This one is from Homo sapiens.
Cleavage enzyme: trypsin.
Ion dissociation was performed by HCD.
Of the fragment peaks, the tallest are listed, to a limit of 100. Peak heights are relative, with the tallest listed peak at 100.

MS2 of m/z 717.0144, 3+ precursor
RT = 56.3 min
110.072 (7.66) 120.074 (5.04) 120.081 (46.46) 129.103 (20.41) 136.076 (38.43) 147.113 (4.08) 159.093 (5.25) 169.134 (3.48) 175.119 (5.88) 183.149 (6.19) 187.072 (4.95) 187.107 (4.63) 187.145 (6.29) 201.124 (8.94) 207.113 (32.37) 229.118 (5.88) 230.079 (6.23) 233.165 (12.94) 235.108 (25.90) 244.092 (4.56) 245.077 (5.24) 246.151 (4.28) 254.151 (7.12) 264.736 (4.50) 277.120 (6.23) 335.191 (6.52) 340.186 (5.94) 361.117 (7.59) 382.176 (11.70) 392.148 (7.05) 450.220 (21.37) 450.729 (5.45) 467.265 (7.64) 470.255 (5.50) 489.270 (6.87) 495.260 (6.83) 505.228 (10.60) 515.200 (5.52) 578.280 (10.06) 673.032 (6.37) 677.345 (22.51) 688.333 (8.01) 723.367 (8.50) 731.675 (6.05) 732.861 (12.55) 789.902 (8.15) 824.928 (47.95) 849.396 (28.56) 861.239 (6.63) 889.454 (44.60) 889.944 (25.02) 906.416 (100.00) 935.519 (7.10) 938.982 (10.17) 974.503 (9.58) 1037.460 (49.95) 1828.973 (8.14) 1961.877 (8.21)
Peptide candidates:
1) AYFILDEFLMGGDVQDTSK | probable
Chemical formula: C97H145N21O32S; Backbone bonds with an ion: 12 of 18; Species: Homo sapiens; Neutral mass: 2148.021 Da
Marked peaks:
120.081 immonium F
129.103 y1-H2O
136.076 immonium Y
147.113 y1
159.093 y3-H2O 2+
201.124 internal LD-CO
207.113 a2
229.118 internal LD
230.079 internal GGD
235.108 b2
244.092 internal QD
245.077 internal DE
277.120 internal EF
335.191 y3
361.117 internal MGGD
382.176 b3
392.148 internal DEF
450.220 y4
467.265 a4
489.270 internal FILD
495.260 b4
505.228 internal LDEF
578.280 y5
677.345 y6
723.367 b6
849.396 y8
906.416 y9
1037.460 y10